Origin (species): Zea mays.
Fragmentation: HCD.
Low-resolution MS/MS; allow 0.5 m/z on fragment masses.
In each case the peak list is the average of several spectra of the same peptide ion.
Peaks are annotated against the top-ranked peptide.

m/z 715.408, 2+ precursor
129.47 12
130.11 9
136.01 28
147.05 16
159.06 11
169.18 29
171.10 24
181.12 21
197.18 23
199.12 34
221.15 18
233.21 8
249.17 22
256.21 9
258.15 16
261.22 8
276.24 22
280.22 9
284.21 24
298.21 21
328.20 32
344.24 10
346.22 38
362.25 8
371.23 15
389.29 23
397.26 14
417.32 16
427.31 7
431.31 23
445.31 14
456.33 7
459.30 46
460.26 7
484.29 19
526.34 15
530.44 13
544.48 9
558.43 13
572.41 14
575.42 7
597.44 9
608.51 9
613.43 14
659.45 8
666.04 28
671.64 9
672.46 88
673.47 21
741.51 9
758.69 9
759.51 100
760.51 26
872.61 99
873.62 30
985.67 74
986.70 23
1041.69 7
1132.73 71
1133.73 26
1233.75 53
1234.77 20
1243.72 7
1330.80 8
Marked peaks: y1 (147.05) | y2 (276.24) | y3 (389.29) | y4 (575.42) | y5 (672.46) | y6 (759.51) | y7 (872.61) | y8 (985.67) | y9 (1132.73) | y10 (1233.75) | y11 (1330.80) | y11++ (666.04) | b2 (197.18) | b3 (298.21) | b4 (445.31) | b5 (558.43) | b6 (671.64) | b9 (1041.69) | y2-H2O (258.15) | y6-H2O (741.51) | b3-H2O (280.22) | b4-H2O (427.31) | a2 (169.18) | a4 (417.32) | a5 (530.44) | imm. W (159.06) | y5 isotope (673.47) | y6 isotope (760.51) | y7 isotope (873.62) | y8 isotope (986.70) | y9 isotope (1133.73) | y10 isotope (1234.77)
Candidates, best first:
#1 VPTFLISPWIEK - near certain, 99%
Modified residues: none
Explained intensity: 64%
Backbone bonds with an ion: 11 of 11
Residues the ladder does not order: none